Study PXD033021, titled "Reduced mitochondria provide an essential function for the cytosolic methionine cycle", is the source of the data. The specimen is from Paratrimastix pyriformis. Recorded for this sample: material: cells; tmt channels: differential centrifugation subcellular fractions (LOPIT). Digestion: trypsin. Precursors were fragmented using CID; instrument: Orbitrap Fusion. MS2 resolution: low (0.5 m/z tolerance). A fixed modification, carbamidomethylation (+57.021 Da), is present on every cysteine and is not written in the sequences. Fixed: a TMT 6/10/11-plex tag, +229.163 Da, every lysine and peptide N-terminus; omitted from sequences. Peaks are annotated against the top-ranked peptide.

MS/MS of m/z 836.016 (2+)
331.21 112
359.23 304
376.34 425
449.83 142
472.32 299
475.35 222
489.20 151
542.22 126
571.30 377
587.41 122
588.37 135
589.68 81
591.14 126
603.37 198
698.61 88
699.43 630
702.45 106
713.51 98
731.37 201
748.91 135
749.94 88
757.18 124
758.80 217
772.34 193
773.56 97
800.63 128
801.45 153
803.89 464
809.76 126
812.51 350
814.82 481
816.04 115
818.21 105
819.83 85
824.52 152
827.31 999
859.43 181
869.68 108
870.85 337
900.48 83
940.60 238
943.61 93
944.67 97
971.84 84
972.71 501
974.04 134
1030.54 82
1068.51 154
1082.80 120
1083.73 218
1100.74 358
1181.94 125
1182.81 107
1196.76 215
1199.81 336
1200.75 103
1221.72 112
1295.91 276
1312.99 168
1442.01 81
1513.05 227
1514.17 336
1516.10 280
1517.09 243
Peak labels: [(331.21, "a1"), (359.23, "b1"), (376.34, "y1"), (472.32, "b2"), (475.35, "y2"), (571.30, "b3"), (603.37, "y3"), (699.43, "b4"), (713.51, "y4-H2O"), (731.37, "y4"), (812.51, "b5"), (827.31, "precursor-H2O++"), (859.43, "y5"), (940.60, "b6"), (972.71, "y6"), (1068.51, "b7"), (1083.73, "y7-NH3"), (1100.74, "y7"), (1196.76, "b8"), (1199.81, "y8"), (1200.75, "y8 isotope"), (1295.91, "b9"), (1312.99, "y9")]
Candidates, best first:
  EIVQLQQQVK - confident
Elemental formula: C69[13C]8H133N17[15N]2O21
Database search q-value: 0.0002
Species: Paratrimastix pyriformis
Measured neutral mass: 1670.017 Da
Residues whose order the peaks leave open: none